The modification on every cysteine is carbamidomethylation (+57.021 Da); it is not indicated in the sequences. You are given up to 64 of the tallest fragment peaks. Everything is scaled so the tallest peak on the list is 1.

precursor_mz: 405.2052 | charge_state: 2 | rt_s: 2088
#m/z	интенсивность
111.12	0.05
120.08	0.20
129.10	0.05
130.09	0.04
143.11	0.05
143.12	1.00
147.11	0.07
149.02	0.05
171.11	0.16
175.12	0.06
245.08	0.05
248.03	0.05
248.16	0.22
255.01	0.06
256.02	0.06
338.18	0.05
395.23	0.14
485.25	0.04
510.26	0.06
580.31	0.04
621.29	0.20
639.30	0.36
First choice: GLEDFTK
Chance of being right: 0.50
Competing matches: GIEDFTK [0.50]
The sequence fits with Ile and with Leu.
Precursor neutral mass: 808.396 Da
Interpreted peaks (best match): 120.08 [imm F]; 129.10 [y(1)-H2O]; 130.09 [y(1)-NH3]; 143.12 [a(2)]; 147.11 [y(1)]; 171.11 [b(2)]; 245.08 [ED internal]; 248.16 [y(2)]; 395.23 [y(3)]; 510.26 [y(4)]; 621.29 [y(5)-H2O]; 639.30 [y(5)]

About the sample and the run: The protein sample was treated with trypsin for digestion. Instrument for these spectra: Q Exactive Plus.